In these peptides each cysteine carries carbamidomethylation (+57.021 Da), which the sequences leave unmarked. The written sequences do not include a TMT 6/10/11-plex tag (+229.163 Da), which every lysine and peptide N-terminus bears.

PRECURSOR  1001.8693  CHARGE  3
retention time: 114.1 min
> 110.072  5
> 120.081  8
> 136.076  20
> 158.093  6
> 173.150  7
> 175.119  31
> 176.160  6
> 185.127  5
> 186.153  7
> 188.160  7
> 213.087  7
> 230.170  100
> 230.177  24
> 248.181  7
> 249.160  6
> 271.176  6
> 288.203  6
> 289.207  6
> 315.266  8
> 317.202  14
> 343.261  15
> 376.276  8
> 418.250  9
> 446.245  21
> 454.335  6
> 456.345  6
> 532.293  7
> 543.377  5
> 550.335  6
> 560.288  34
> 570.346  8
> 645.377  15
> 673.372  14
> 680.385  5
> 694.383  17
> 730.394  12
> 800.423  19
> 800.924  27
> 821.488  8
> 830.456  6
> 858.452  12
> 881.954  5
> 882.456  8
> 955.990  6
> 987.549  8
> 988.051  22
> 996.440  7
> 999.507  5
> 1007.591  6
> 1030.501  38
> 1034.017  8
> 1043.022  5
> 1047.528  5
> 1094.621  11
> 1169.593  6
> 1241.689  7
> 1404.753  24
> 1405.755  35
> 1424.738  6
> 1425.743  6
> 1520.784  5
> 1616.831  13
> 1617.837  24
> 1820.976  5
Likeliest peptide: SENLGQGDKPDYFSSVATVVYLR
ID confidence: 0.99
Mods: only the fixed ones; Elemental formula: C129[13C]8H213N31[15N]2O42; Calculated monoisotopic mass: 3002.5755 Da; Error: +3.5 ppm; Backbone bonds with an ion: 16 of 22; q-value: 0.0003; Protein: Replication protein A 70 kDa DNA-binding subunit (RPA1, P27694); Residues: 450-472; Observed mass: 3002.586 Da
Matched peaks: 120.08 -> F immonium, 136.08 -> Y immonium, 158.09 -> y(1)-NH3, 175.12 -> y(1), 213.09 -> int. PD, 230.17 -> cleaved tag, 271.18 -> y(2)-NH3, 288.20 -> y(2), 289.21 -> a(1), 317.20 -> b(1), 418.25 -> a(2), 446.25 -> b(2), 532.29 -> a(3), 550.34 -> y(4), 560.29 -> b(3), 570.35 -> int. DKP, 645.38 -> a(4), 673.37 -> b(4), 694.38 -> b(9)++, 730.39 -> b(5), 800.42 -> b(11)++, 800.92 -> b(11)++ M+1, 821.49 -> y(7), 830.46 -> a(6), 858.45 -> b(6), 881.95 -> b(12)++, 882.46 -> b(12)++ M+1, 987.55 -> y(15)++, 1007.59 -> y(9), 1030.50 -> b(8), 1034.02 -> b(15)-NH3++, 1094.62 -> y(10), 1169.59 -> b(18)-NH3++, 1241.69 -> y(11), 1404.75 -> y(12), 1405.76 -> y(12) M+1, 1616.83 -> y(14), 1617.84 -> y(14) M+1

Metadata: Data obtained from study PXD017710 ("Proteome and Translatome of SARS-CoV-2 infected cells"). The sample was obtained from Homo sapiens. Conditions of this sample: run type: fraction series; material: cells; fraction: 5. Proteolysis was carried out with trypsin. The instrument in this experiment was Q Exactive HF; ions were fragmented by HCD.